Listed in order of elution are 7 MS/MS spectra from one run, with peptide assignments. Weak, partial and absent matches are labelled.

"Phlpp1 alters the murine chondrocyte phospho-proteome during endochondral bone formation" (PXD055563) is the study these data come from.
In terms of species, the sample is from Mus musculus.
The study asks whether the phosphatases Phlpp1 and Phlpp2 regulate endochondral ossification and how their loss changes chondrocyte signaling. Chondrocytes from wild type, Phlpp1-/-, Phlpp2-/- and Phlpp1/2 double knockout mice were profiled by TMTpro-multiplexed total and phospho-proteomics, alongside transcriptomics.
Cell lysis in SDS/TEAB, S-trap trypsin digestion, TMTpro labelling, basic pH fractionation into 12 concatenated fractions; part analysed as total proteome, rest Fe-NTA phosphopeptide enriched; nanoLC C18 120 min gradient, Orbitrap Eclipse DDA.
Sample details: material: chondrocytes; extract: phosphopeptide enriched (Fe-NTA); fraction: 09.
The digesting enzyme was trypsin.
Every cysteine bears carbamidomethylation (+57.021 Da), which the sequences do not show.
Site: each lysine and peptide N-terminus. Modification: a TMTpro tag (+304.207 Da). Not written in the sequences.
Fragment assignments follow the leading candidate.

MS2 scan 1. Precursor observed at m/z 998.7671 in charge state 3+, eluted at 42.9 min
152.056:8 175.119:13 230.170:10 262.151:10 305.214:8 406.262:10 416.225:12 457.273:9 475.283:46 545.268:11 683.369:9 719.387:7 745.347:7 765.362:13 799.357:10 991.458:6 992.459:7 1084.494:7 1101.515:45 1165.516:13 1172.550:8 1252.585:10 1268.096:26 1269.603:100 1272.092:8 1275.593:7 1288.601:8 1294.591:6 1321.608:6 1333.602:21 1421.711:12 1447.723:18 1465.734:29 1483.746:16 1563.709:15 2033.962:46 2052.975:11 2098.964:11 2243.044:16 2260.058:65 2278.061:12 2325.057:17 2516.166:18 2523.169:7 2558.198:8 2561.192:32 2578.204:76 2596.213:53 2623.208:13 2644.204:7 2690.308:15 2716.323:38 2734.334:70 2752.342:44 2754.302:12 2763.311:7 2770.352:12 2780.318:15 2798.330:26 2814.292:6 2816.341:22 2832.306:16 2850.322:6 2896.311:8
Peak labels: y1 at 175.119, y2 at 262.151, cleaved tag at 305.214, b1 at 406.262, y4-CH4SO at 416.225, b2-H3PO4 at 475.283, a2 at 545.268, y7-CH4SO at 745.347, b4 at 799.357, y11-CH4SO at 1101.515, y11 at 1165.516, y12-CH4SO at 1172.550, y13-CH4SO at 1269.603, y13 at 1333.602, b11-H3PO4 at 1563.709
Suggested sequence: TS(ph)PEPQRENAS(ph)PAPGTTAEEAM(ox)SR
Estimated confidence: 90%
Elemental formula: C109[13C]7H191N33[15N]2O51P2S
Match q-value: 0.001

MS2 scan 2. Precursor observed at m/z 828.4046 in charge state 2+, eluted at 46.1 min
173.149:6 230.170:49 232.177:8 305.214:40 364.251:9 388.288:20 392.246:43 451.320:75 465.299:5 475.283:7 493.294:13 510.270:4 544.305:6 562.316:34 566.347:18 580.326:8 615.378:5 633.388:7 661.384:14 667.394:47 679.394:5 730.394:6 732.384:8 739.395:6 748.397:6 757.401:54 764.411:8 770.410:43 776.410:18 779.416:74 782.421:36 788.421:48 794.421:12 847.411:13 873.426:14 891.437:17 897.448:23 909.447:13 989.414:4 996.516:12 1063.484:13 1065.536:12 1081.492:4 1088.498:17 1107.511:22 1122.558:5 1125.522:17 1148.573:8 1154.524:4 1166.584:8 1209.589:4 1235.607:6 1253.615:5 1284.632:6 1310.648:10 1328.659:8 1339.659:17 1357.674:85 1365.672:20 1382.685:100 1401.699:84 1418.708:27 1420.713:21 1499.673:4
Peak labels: cleaved tag at 305.214, a1 at 364.251, b1 at 392.246, y1 at 451.320, a2 at 465.299, b2-H2O at 475.283, b2 at 493.294, b3-H3PO4 at 562.316, y2 at 566.347, b4-H3PO4 at 661.384, y3 at 667.394, y4-H2O at 764.411, b5-H3PO4 at 776.410, parent-H3PO4++ at 779.416, y4 at 782.421, b6-H3PO4 at 891.437, y5 at 897.448, b6 at 989.414, y6 at 996.516, y7-H3PO4 at 1065.536, b8-H3PO4 at 1107.511, y8-H3PO4 at 1166.584
Suggested sequence: STS(ph)VDDTDK
Estimated confidence: 99%
Elemental formula: C53[13C]14H113N12[15N]4O29P

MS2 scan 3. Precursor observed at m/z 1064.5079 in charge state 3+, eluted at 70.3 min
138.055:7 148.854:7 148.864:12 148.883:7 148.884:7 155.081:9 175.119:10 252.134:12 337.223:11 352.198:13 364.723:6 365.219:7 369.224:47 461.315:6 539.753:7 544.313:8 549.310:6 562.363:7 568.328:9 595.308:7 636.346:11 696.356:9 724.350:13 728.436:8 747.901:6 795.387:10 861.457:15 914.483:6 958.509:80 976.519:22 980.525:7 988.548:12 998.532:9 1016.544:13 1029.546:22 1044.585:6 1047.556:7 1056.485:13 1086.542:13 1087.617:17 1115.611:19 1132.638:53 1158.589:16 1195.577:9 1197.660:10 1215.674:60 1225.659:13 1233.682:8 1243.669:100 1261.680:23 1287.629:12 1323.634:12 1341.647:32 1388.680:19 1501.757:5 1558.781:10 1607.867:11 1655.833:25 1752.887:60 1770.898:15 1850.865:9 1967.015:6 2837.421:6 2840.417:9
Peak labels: PG internal at 155.081, y1 at 175.119, PPG internal at 252.134, y3-NH3 at 352.198, b4-H3PO4++ at 364.723, PPGL internal at 365.219, y3 at 369.224, b1 at 461.315, y5-H3PO4 at 549.310, b2 at 562.363, PPGLTE internal at 595.308, y6-H3PO4 at 636.346, b4-H3PO4 at 728.436, b12-H3PO4++ at 747.901, y9-H3PO4 at 861.457, y10-H3PO4 at 958.509, b7-H3PO4 at 1016.544, y11-H3PO4 at 1029.546, y10 at 1056.485, b8-H3PO4 at 1115.611, y12-H3PO4 at 1158.589, b8-H2O at 1195.577, b9-H3PO4 at 1243.669, y13-H3PO4 at 1287.629, b9-H2O at 1323.634, b9 at 1341.647, y14-H3PO4 at 1388.680, y15-H3PO4 at 1501.757, y16-H3PO4 at 1558.781, b13-H3PO4 at 1607.867, y17-H3PO4 at 1655.833, y18-H3PO4 at 1752.887, y18 at 1850.865, b16-H3PO4 at 1967.015
Suggested sequence: RTPS(ph)NSSVQPPGLTEEAPGPASPT(ph)PPR
Estimated confidence: 70%
Alternatives: RTPS(ph)NSSVQPPGLTEEAPGPAS(ph)PTPPR (prob. 15%)
Same sequence; the site is what is uncertain.

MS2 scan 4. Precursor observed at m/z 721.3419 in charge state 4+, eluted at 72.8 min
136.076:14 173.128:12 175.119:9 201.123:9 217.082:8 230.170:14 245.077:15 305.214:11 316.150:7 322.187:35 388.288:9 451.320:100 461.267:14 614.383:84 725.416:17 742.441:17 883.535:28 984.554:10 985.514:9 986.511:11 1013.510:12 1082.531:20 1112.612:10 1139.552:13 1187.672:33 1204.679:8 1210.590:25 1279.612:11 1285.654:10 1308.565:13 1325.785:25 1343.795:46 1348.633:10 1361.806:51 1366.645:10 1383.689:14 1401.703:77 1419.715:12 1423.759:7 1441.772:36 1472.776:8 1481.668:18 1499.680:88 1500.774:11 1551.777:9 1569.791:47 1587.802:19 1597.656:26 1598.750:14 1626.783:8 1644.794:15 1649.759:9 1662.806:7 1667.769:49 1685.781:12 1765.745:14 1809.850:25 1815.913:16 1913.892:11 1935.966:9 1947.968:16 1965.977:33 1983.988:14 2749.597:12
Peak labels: imm(Y) at 136.076, cleaved tag at 305.214, SLD internal at 316.150, y1 at 451.320, y2 at 614.383, y3-NH3 at 725.416, y3 at 742.441, a6 at 985.514, y5 at 986.511, b6 at 1013.510, b7-H3PO4 at 1082.531, b8-H3PO4 at 1139.552, b9-H3PO4 at 1210.590, b9 at 1308.565, y9-NH3 at 1383.689, b12-H3PO4 at 1499.680, b12 at 1597.656, b13-H3PO4 at 1598.750, b14-H3PO4 at 1685.781, b14-H2O at 1765.745, b16-H3PO4 at 1913.892
Suggested sequence: RTGS(ph)NIS(ph)GASSDVSLDEQYK
Estimated confidence: 80%
Alternatives: RT(ph)GSNIS(ph)GASSDVSLDEQYK (prob. 15%)
Same sequence; the site is what is uncertain.

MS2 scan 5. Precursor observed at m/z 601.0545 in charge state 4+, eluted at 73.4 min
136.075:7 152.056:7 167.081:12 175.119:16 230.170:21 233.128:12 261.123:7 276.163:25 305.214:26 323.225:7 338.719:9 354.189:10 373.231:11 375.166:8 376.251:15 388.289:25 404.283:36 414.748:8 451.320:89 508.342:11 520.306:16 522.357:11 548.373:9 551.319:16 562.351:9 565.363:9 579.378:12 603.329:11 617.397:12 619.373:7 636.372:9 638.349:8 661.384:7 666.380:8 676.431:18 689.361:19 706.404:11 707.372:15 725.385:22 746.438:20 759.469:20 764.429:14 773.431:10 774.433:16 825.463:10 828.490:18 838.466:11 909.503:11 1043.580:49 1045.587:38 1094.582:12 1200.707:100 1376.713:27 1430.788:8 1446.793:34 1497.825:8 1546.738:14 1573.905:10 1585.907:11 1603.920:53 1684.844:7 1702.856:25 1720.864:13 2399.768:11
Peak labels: imm(Y) at 136.075, cleaved tag at 305.214, y3++ at 338.719, y4-H3PO4++ at 373.231, PYN internal at 375.166, b1 at 404.283, y1 at 451.320, b2 at 551.319, y2-NH3 at 562.351, y2 at 579.378, b3 at 638.349, b4-CH4SO at 661.384, y3 at 676.431, b4-H2O at 707.372, b4 at 725.385, b5 at 838.466, b6 at 909.503
Suggested sequence: VM(ox)SSLAPYNSSTS(ph)PQK
Estimated confidence: 85%
Elemental formula: C88[13C]14H168N21[15N]4O36PS

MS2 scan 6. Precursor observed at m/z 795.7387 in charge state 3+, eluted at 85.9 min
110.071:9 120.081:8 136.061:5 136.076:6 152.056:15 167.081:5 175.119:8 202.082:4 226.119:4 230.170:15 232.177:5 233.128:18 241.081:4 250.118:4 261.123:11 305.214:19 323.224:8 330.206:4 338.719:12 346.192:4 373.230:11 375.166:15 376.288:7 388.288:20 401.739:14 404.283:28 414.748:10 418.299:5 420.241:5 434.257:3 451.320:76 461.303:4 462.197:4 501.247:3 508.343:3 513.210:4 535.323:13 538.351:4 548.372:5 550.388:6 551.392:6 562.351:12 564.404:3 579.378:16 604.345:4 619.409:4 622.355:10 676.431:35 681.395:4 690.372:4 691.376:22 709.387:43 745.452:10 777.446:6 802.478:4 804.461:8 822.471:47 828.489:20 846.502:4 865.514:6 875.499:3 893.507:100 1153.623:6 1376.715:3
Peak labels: imm(Y) at 136.076, NS internal at 202.082, PQ internal at 226.119, PY-CO internal at 233.128, PY internal at 261.123, cleaved tag at 305.214, y3-NH3++ at 330.206, y3++ at 338.719, y4-H3PO4++ at 373.230, PYN internal at 375.166, a1 at 376.288, b1 at 404.283, y1 at 451.320, PYNS internal at 462.197, b2 at 535.323, y2-NH3 at 562.351, y2 at 579.378, b3-H2O at 604.345, b3 at 622.355, y3 at 676.431, a4 at 681.395, b4-H2O at 691.376, b4 at 709.387, y4-H3PO4 at 745.452, b5-H2O at 804.461, b5 at 822.471, y5-H3PO4 at 846.502, a6 at 865.514, b6-H2O at 875.499, b6 at 893.507, b8 at 1153.623
Suggested sequence: VMSSLAPYNSSTS(ph)PQK
Estimated confidence: 98%
Elemental formula: C88[13C]14H168N21[15N]4O35PS

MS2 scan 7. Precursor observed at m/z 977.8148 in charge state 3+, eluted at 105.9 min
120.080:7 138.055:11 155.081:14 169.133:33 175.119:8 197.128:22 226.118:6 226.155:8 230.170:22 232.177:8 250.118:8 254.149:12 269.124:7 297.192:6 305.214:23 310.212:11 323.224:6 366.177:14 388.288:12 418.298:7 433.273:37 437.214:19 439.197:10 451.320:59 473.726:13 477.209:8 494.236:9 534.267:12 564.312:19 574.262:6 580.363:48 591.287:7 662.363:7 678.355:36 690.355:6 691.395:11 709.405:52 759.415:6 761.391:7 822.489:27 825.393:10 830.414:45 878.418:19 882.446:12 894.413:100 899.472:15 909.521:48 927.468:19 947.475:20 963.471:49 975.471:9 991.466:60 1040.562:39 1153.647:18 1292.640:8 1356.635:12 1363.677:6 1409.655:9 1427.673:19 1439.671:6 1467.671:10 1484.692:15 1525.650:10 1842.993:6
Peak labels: PG internal at 155.081, PV-CO internal at 169.133, PV internal at 197.128, AGP internal at 226.118, GPV internal at 254.149, PGN internal at 269.124, cleaved tag at 305.214, PVI internal at 310.212, PPGN internal at 366.177, b1 at 433.273, PPGNA internal at 437.214, y1 at 451.320, PPGNAG internal at 494.236, PPPGNA internal at 534.267, b2 at 564.312, y2 at 580.363, b3 at 678.355, y3-H2O at 691.395, y3 at 709.405, b4-CH4SO at 761.391, y4 at 822.489, b4 at 825.393, b5-H3PO4 at 894.413, y5 at 909.521, b6-H3PO4 at 991.466, y6 at 1040.562, y7 at 1153.647, b10-H3PO4 at 1356.635, b11-H3PO4 at 1427.673, b12-H3PO4 at 1484.692, b11 at 1525.650, y15 at 1842.993
Suggested sequence: QMNM(ox)S(ph)PPPGNAGPVIMSLEEK
Estimated confidence: 99%
Elemental formula: C110[13C]14H206N27[15N]4O41PS3
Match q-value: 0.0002